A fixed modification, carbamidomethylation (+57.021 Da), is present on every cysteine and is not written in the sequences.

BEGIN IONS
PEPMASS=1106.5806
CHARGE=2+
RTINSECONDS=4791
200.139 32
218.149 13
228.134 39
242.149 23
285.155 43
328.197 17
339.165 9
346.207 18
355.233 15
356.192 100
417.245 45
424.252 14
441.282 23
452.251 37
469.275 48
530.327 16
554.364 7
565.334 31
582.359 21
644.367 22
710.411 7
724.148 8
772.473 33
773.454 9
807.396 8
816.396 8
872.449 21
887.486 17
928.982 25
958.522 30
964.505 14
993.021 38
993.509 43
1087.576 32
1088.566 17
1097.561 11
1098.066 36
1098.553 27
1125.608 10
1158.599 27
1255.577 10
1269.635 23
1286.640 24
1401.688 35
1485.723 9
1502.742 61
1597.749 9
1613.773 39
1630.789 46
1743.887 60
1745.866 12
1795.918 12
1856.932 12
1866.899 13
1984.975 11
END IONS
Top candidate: NIGAILQTDQAEADKNIAQAK
P(correct): 99%
Lower-ranked matches: -
Mods: none
Chemical formula: C93H158N28O34
Mass error: -1.3 ppm
Share of listed intensity explained: 84%
Cleavages seen: 17 of 20
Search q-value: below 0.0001
Taxon: Bacillus atrophaeus
Precursor neutral mass: 2211.147 Da
Residues whose order the peaks leave open: N1-I2, D9-Q10, A20-K21
Peak annotations: 200.139 is a2; 218.149 is y2; 228.134 is b2; 242.149 is int. LQ; 285.155 is b3; 328.197 is y3-H2O; 339.165 is b4-NH3; 346.207 is y3; 355.233 is int. ILQ; 356.192 is b4; 417.245 is y4; 441.282 is a5; 452.251 is b5-NH3; 469.275 is b5; 530.327 is y5; 554.364 is a6; 565.334 is b6-NH3; 582.359 is b6; 644.367 is y6; 710.411 is b7; 772.473 is y7; 807.396 is y15-NH3++; 872.449 is y16++; 887.486 is y8; 928.982 is y17++; 958.522 is y9; 964.505 is y18++; 993.021 is y19++; 1087.576 is y10; 1097.561 is precursor-H2O++; 1098.066 is precursor-NH3++; 1125.608 is b11; 1158.599 is y11; 1269.635 is y12-NH3; 1401.688 is y13; 1485.723 is y14-NH3; 1502.742 is y14; 1613.773 is y15-NH3; 1630.789 is y15; 1743.887 is y16; 1795.918 is b17

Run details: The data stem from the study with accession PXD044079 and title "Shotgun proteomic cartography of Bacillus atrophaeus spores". Organism of origin: Bacillus atrophaeus ATCC 9372. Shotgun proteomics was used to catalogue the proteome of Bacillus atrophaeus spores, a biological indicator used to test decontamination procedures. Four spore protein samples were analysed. Enzymatic digestion was performed using trypsin. Mass spectrometer: Q Exactive HF.